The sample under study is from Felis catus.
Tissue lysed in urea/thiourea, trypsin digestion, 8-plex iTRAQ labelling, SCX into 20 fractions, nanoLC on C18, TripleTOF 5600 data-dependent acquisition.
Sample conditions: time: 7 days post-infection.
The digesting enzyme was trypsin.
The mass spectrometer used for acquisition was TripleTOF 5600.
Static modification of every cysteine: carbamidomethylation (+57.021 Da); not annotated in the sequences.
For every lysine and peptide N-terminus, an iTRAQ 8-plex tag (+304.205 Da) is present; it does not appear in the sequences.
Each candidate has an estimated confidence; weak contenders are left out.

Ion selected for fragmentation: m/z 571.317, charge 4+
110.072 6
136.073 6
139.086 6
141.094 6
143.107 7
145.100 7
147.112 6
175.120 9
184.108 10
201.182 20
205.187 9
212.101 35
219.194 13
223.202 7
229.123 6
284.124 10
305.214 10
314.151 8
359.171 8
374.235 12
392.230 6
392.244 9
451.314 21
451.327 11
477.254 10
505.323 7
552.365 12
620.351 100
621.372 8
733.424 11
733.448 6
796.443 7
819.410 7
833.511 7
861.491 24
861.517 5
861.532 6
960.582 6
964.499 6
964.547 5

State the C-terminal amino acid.
K, lysine.

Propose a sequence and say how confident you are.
{"SLDIQVPNFPADETK": "high, 99%"}

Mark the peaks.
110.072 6 unknown
136.073 6 unknown
139.086 6 unknown
141.094 6 unknown
143.107 7 unknown
145.100 7 unknown
147.112 6 unknown
175.120 9 unknown
184.108 10 internal PN-28
201.182 20 unknown
205.187 9 unknown
212.101 35 internal PN
219.194 13 unknown
223.202 7 unknown
229.123 6 unknown
284.124 10 internal PAD
305.214 10 whole tag
314.151 8 unknown
359.171 8 internal PNF
374.235 12 unknown
392.230 6 unknown
392.244 9 b(1)
451.314 21 y(1)
451.327 11 unknown
477.254 10 unknown
505.323 7 b(2)
552.365 12 y(2)
620.351 100 b(3)
621.372 8 unknown
733.424 11 unknown
733.448 6 b(4)
796.443 7 y(4)
819.410 7 unknown
833.511 7 unknown
861.491 24 b(5)
861.517 5 unknown
861.532 6 unknown
960.582 6 b(6)
964.499 6 unknown
964.547 5 unknown

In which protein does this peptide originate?
glutamine--tRNA ligase (QARS1, A0ABI8ASW9), residues 587 to 601.

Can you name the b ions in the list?
b1, b2, b3, b4, b5 and b6.

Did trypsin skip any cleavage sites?
No site was missed.